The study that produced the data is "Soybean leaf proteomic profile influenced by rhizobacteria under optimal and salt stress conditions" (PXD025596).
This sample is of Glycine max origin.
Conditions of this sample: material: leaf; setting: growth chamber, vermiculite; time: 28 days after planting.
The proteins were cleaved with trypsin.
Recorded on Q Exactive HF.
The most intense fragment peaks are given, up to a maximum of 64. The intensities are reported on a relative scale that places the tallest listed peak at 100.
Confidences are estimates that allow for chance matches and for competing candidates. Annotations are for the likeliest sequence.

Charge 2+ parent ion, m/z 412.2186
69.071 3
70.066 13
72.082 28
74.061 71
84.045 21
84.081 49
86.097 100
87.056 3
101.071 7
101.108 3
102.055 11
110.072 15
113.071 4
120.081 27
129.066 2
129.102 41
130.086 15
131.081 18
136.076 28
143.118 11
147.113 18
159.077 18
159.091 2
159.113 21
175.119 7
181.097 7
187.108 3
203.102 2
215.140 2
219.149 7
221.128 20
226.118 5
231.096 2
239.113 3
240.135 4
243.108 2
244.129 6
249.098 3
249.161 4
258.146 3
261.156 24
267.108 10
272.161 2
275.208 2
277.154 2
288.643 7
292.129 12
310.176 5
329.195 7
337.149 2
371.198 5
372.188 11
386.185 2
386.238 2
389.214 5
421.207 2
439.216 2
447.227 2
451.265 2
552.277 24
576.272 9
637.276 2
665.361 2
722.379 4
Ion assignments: 147.11 (y1 +K); 261.16 (y2 +N); 389.21 (y3 +Q); 552.28 (y4 +Y); 665.36 (y5 +I); 722.38 (y6 +G); 159.08 (b2 +TG); 272.16 (b3 +I); 129.10 (y1-H2O); 130.09 (y1-NH3); 244.13 (y2-NH3); 372.19 (y3-NH3); 74.06 (a1); 131.08 (a2); 243.11 (internal QN); 249.16 (internal IY-CO); 277.15 (internal IY); 292.13 (internal YQ); 84.05 (imm Q-NH3); 84.08 (imm K-NH3); 86.10 (imm L/I); 87.06 (imm N); 101.07 (imm Q); 101.11 (imm K); 136.08 (imm Y)
Shortlist:
1. TGIYQNK	99%
Mass error: -1.1 ppm | Share of listed intensity explained: 65% | Bond coverage: 6 of 6 | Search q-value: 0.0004 | Residues the ladder does not order: none